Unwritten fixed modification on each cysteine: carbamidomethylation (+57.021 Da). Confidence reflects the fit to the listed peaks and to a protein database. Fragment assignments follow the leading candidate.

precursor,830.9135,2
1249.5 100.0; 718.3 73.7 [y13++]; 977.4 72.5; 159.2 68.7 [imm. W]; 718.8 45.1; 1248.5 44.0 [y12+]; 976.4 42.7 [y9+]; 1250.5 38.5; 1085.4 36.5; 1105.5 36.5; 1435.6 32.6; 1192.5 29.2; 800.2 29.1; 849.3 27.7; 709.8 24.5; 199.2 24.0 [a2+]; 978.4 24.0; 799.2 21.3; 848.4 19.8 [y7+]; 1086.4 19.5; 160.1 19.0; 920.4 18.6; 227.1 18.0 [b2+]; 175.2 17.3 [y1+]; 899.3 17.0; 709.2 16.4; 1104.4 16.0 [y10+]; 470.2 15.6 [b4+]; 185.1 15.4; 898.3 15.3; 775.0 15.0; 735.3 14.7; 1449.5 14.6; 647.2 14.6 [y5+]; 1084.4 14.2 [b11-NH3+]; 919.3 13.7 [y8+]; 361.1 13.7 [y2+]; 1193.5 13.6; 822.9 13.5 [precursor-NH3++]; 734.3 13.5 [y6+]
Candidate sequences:
1. LLWGSQGANSSQAWR (secure)
Mods: none | Formula: C73H109N23O22 | Calculated monoisotopic mass: 1659.8118 Da | Precursor mass error: +0.4 ppm | Matched intensity: 38% | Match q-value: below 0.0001 | Source protein: SH2 domain-containing protein 3C (Sh2d3c, Q9QZS8) | Residues: 816-830 | Organism: Mus musculus | Precursor neutral mass: 1659.812 Da | Stretches of unproven order: S11-A13

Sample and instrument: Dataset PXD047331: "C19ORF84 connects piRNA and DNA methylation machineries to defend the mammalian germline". The sample was obtained from Mus musculus. Proteolysis: trypsin. MS2 spectra: HCD, acquired on Orbitrap Fusion Lumos. Fragment masses are of low resolution, good to about 0.5 m/z.